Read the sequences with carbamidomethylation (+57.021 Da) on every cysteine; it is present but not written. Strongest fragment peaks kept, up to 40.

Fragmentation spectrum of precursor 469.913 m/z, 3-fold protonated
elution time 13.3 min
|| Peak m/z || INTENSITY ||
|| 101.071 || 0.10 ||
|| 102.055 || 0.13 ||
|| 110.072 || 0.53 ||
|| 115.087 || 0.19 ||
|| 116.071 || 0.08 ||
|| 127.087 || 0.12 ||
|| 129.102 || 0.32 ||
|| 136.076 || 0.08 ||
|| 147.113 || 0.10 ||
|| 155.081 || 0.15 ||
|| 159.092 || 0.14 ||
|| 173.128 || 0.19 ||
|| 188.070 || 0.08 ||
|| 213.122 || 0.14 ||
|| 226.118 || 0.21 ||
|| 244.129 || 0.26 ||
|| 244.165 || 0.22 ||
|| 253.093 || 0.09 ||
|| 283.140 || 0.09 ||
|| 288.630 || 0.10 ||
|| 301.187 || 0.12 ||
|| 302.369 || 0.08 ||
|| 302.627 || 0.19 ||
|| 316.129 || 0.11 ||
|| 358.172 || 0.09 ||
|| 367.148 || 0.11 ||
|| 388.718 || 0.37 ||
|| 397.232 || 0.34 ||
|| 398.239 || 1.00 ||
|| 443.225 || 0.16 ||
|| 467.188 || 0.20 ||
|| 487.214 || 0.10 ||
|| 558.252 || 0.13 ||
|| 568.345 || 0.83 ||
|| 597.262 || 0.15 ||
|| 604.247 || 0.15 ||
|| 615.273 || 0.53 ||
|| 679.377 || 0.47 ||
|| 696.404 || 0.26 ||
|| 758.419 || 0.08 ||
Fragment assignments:
ion	m/z
y1	147.113
y2	244.165
y3	301.187
y4	398.239
y6	568.345
y7	696.404
y8(2+)	397.232
b4	358.172
b5	487.214
b6	558.252
b7	615.273
y1-18	129.102
y7-17	679.377
y8-17(2+)	388.718
b3-18	283.140
b7-18	597.262
int. GP-28	127.087
int. GP	155.081
int. PQ	226.118
int. DK	244.129
imm. Q	101.071
imm. E	102.055
Top hit: GDKGEAGPQGLPGPK (prob. 99%)
Mods: none | Elemental formula: C60H98N18O21 | Precursor neutral mass: 1406.717 Da | Order taken from the database: G1-G4, G10-L11

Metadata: This sample is of Legionella pneumophila origin. Digestion enzyme: trypsin. The mass spectrometer used was Q Exactive, with HCD as the fragmentation method.